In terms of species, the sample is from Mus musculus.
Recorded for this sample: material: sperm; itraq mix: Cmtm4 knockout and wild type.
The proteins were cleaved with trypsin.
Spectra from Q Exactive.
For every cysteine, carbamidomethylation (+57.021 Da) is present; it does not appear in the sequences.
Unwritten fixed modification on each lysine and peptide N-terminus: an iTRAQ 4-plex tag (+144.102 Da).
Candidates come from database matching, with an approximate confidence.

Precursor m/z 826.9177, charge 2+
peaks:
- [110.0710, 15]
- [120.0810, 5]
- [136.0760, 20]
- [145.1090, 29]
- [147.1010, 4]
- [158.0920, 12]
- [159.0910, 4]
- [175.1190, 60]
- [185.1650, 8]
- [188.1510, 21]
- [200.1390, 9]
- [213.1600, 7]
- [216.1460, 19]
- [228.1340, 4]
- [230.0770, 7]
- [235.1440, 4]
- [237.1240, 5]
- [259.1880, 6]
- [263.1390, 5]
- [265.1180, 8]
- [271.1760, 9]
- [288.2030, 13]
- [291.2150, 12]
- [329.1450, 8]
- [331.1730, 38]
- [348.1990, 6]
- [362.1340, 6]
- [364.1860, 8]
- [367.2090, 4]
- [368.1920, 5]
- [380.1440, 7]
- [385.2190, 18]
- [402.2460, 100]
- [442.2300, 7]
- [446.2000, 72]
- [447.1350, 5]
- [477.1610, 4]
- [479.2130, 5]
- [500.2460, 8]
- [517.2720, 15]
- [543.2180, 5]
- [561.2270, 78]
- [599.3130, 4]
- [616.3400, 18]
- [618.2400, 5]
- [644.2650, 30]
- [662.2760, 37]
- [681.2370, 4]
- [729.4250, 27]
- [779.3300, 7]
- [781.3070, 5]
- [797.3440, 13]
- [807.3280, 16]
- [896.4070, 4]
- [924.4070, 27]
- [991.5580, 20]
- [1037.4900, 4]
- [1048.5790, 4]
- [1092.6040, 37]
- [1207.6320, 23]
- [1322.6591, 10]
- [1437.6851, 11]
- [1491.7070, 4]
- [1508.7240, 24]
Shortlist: {"ADDDTYVIVDNLR": "99%"}
Theoretical neutral mass: 1651.8175 Da
Error: +2.0 ppm
Explained intensity: 87%
Bond coverage: 11 of 12
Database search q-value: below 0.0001
Observed mass: 1651.821 Da
Stretches of unproven order: Y6-V7
Ions assigned: y3 = 402.2460, b4 = 561.2270, b3 = 446.2000, y1 = 175.1190, b2 = 331.1730, b5 = 662.2760, y9 = 1092.6040, b5-H2O = 644.2650, intact tag = 145.1090, y6 = 729.4250, b7 = 924.4070, y10 = 1207.6320, a1 = 188.1510, y8 = 991.5580, imm(Y) = 136.0760, b1 = 216.1460, y5 = 616.3400, y3-NH3 = 385.2190, b6-H2O = 807.3280, y4 = 517.2720, y2 = 288.2030, y1-NH3 = 158.0920, y12 = 1437.6851, y11 = 1322.6591, y2-NH3 = 271.1760, int NL-CO = 200.1390, int TYV = 364.1860, int VDN = 329.1450, int VI-CO = 185.1650, y4-NH3 = 500.2460, int TY = 265.1180, int DN = 230.0770, int VI = 213.1600, int DTY = 380.1440, int IVDN = 442.2300, int DTY-H2O = 362.1340, int DDDT = 447.1350, b4-H2O = 543.2180, int TY-CO = 237.1240, int YV = 263.1390, int DTYV = 479.2130, b8 = 1037.4900, int YV-CO = 235.1440, int NL = 228.1340, y5-NH3 = 599.3130, a7 = 896.4070